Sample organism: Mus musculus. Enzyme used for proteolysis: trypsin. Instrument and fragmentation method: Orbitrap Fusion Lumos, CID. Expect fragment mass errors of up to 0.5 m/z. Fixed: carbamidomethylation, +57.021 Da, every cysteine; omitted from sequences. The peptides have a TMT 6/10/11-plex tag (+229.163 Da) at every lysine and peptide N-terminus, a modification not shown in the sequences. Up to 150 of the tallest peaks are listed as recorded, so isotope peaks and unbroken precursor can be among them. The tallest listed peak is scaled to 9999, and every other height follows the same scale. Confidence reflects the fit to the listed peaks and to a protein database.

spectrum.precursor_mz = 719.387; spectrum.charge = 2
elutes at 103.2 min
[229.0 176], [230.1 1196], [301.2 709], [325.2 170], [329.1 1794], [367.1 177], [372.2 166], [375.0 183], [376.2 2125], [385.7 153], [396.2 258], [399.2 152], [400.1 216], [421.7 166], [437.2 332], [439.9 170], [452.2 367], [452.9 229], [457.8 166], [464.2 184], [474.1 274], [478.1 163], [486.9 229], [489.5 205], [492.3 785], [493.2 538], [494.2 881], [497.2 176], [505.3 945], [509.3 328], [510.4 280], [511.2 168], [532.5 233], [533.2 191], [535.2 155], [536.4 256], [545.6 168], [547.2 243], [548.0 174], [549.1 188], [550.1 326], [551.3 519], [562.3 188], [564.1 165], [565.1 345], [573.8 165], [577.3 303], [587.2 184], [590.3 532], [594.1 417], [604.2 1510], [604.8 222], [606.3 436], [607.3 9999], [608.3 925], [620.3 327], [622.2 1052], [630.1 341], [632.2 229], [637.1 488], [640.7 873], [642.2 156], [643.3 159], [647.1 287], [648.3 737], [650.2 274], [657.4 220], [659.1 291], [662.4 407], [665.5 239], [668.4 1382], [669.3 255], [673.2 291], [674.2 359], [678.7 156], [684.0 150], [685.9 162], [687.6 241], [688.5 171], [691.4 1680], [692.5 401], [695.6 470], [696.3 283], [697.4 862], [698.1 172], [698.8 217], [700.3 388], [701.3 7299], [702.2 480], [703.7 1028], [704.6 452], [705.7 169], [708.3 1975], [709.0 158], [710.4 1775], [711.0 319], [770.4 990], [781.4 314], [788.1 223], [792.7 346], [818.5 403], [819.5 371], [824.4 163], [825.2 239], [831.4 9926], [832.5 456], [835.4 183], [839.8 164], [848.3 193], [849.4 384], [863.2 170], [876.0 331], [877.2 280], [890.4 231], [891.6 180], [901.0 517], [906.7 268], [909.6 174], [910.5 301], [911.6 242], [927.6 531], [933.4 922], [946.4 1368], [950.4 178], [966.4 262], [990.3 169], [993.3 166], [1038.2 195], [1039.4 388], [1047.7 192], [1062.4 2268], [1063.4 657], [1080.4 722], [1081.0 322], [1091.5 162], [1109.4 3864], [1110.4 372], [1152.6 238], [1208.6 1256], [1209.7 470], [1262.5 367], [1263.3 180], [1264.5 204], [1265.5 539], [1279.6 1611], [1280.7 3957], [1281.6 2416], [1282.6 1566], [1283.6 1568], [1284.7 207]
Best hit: VYDYYEK
Match probability: 0.99
Other possibilities: none
Calculated mass: 1436.7593 Da
Bond coverage: 6 of 6
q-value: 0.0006
Protein: Alpha-2-macroglobulin-P (A2m, Q6GQT1)
Taxon: Mus musculus
Marked peaks: a(1) 301.2; b(1) 329.1; y(1) 376.2; b(2) 492.3; y(2) 505.3; b(3) 607.3; b(3) iso1 608.3; y(3) 668.4; y(3) iso1 669.3; parent-H2O^2 710.4; b(4) 770.4; y(4) 831.4; y(4) iso1 832.5; b(5) 933.4; y(5) 946.4; b(6) 1062.4; b(6) iso1 1063.4; y(6) 1109.4; y(6) iso1 1110.4